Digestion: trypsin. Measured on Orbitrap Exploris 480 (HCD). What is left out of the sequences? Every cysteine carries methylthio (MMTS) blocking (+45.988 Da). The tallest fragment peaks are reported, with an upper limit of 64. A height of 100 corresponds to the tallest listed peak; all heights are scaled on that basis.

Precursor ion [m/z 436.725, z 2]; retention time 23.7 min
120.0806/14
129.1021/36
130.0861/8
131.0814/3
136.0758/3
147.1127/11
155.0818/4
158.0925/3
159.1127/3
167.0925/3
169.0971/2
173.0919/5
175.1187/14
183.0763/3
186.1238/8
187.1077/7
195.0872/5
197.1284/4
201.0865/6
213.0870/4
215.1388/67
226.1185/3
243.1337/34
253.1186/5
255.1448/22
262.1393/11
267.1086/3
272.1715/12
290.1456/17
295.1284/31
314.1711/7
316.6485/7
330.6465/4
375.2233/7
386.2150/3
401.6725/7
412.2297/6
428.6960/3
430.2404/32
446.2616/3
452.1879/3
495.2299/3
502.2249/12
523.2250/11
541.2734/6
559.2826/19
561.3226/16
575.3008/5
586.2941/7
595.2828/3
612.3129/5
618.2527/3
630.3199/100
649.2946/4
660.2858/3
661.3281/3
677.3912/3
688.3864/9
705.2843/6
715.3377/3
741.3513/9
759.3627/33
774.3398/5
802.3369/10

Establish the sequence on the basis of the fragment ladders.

Since the precursor at m/z 436.725 has charge 2+, its neutral mass is 871.435 Da.

The y ions, taken from the C-terminus, build up from water plus a proton (19.018):
y1 175.1187: +156.1009 = R
y2 272.1715: +97.0528 = P
y4 430.2404: +158.0689 = a gap, perhaps A + S, or G + T
y5 559.2826: +129.0422 = E
y6 630.3199: +71.0373 = A
y7 759.3627: +129.0428 = E
MH+ minus the last y ion: 113.08 = L/I

b series, read from the N-terminus, beginning at a proton (1.007):
b2 243.1337: +242.1264 = a gap, perhaps E + L/I, or K + N
b3 314.1711: +71.0374 = A

Putting the steps together: LEAE(158.0689 Da)PR. This is not a full sequence. I and L are not distinguished.

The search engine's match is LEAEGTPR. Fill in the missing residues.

158.0689: GT, 158.069 by calculation
Whole peptide: calculated 871.440 Da, measured 871.435.

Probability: 99%
Labelled peaks: [(158.0925, "y1-NH3"), (173.0919, "internal EA-CO"), (175.1187, "y1"), (183.0763, "internal EA-H2O"), (201.0865, "internal EA"), (215.1388, "a2"), (243.1337, "b2"), (255.1448, "y2-NH3"), (272.1715, "y2"), (314.1711, "b3"), (412.2297, "y4-H2O"), (430.2404, "y4"), (541.2734, "y5-H2O"), (559.2826, "y5"), (612.3129, "y6-H2O"), (630.3199, "y6"), (741.3513, "y7-H2O"), (759.3627, "y7")]
Likely also present: GKIEALDK/2 at m/z 437.25, with y1 147.1127, b2 186.1238, y2 262.1393, y3 375.2233, y4 446.2616, y5 575.3008, y6 688.3864